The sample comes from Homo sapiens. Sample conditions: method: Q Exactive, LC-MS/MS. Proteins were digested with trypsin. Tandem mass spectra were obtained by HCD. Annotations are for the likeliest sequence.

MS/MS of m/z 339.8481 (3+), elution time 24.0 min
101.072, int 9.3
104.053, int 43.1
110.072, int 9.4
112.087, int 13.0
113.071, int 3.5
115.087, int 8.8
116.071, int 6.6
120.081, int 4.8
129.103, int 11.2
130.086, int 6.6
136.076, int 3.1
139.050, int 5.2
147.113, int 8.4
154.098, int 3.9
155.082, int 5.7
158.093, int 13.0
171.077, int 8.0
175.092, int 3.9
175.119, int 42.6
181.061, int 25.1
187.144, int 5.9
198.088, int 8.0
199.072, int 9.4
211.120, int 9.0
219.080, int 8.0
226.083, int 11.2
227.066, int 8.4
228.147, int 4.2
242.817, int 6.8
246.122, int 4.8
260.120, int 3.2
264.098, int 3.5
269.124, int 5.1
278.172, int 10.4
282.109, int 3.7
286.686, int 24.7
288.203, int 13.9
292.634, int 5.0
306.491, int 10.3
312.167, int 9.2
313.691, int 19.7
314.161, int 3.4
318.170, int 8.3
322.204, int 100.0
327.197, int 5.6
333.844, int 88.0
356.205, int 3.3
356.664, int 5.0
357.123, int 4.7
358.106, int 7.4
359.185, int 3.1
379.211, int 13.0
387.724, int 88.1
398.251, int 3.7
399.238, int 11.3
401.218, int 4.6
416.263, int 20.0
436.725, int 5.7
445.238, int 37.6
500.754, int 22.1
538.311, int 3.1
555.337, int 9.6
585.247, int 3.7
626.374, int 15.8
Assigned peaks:
a1: 101.072
Imm-M: 104.053
Imm-R-NH3: 112.087
y1-NH3: 158.093
y1: 175.119
b2-H2O: 226.083
b2-NH3: 227.066
internal-AR: 228.147
y4-NH3++: 278.172
y4++: 286.686
y2: 288.203
b5-H2O++: 292.634
y5-NH3++: 313.691
y5++: 322.204
parent-H2O+++: 333.844
internal-ARQ: 356.205
b6-H2O++: 356.664
b3-H2O: 357.123
b3-NH3: 358.106
internal-MAR: 359.185
y6-NH3++: 379.211
y6++: 387.724
y3-H2O: 398.251
y3-NH3: 399.238
y3: 416.263
y7-NH3++: 436.725
y7++: 445.238
y4-NH3: 555.337
b5-NH3: 585.247
y5-NH3: 626.374
Peptide call: QDMARQLR (99%)